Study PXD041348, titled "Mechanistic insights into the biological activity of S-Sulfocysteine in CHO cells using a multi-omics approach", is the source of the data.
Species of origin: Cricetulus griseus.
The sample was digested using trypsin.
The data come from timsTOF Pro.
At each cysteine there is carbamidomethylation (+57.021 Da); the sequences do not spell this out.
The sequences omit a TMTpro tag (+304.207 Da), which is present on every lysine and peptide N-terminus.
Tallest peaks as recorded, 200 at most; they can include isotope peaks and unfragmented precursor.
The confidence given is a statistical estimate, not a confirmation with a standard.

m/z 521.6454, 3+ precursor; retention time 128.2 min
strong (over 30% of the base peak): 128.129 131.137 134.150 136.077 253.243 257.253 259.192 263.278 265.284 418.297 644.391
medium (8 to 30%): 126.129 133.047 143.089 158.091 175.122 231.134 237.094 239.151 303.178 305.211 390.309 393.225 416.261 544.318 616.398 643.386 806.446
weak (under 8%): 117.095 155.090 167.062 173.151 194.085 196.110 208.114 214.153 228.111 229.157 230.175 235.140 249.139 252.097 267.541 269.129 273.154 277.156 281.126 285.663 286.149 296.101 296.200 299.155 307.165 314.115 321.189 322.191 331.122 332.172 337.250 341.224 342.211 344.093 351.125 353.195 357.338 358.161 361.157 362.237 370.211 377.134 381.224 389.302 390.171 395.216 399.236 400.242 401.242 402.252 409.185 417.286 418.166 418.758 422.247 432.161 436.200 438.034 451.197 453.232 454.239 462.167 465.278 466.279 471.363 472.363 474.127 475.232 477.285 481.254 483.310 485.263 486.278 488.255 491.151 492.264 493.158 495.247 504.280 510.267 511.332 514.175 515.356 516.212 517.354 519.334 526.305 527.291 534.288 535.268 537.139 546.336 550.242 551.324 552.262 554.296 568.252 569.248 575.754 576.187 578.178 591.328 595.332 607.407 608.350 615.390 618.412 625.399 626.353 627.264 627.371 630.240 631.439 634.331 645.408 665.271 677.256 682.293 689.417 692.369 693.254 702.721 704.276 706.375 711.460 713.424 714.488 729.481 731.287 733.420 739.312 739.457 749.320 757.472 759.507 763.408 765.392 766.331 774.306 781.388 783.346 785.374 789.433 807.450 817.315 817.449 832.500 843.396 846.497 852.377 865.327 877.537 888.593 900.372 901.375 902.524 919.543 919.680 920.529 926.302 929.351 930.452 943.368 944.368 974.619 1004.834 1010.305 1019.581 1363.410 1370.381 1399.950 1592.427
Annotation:
  175.122 y(1)
  303.178 y(2)
  416.261 y(3)
  544.318 y(4)
  643.386 y(5)
  806.446 y(6)
  919.543 y(7)
  418.297 b(1)
  515.356 b(2)
  644.391 b(3)
  757.472 b(4)
  920.529 b(5)
  158.091 y(1)-17
  286.149 y(2)-17
  399.236 y(3)-17
  526.305 y(4)-18
  527.291 y(4)-17
  626.353 y(5)-17
  789.433 y(6)-17
  395.216 y(6)-17^2
  739.457 b(4)-18
  902.524 b(5)-18
  390.309 a(1)
  616.398 a(3)
  729.481 a(4)
  277.156 int IY
  504.280 int IYVQ
  136.077 immonium Y
  305.211 intact tag
  126.129 reporter
  128.129 reporter
  131.137 reporter
  134.150 reporter
  400.242 y(3)-17 iso1
  401.242 y(3)-17 iso2
  807.450 y(6) iso1
Best candidate: LPEIYVQLQR
Reliability: 0.99
Competing matches: nothing close
Formula: C66[13C]7H120N16[15N]2O19
Monoisotopic mass: 1561.9153 Da
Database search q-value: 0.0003